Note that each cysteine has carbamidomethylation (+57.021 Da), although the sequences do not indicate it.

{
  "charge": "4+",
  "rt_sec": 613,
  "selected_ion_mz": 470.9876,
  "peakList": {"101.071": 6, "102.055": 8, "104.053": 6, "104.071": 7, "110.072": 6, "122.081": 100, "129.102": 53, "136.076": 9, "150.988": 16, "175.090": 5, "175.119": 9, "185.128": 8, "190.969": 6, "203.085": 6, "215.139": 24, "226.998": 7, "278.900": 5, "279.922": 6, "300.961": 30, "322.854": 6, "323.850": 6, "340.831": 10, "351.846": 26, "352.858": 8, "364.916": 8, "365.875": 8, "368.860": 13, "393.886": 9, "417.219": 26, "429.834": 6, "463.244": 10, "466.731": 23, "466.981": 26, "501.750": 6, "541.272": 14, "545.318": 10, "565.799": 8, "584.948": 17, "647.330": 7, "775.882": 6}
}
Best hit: KMAEQYKEQAEKGNAR
Confidence: firm
Cleavages seen: 9 of 15 | Protein: Myosin-11 (MYH11, P35749) | Protein positions: 1863-1878 | Order not fixed by the main ion series: E4-Q5, E8-E11, G13-A15
Marked peaks: y1 (175.12), y4 (417.22), y5 (545.32), y9^2 (501.75), y10^2 (565.80), y11^2 (647.33), y13^2 (775.88), y14^3 (541.27), y15^3 (584.95), p-NH3^4 (466.73), imm Q (101.07), imm E (102.06), imm M (104.05), imm Y (136.08), p-NH3^4 isotope (466.98)

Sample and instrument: The sample analysed here came from Homo sapiens. Experimental condition: run type: fraction series; material: ureter tissue; clinical group: healthy; extract: whole tissue protein extract, OFFGel isoelectric focusing prefractionation, tryptic digest; method: Q Exactive, 120 min reversed-phase gradient, DDA; fraction: OFFGel fraction 7. Digestion: trypsin. Frag. method: HCD.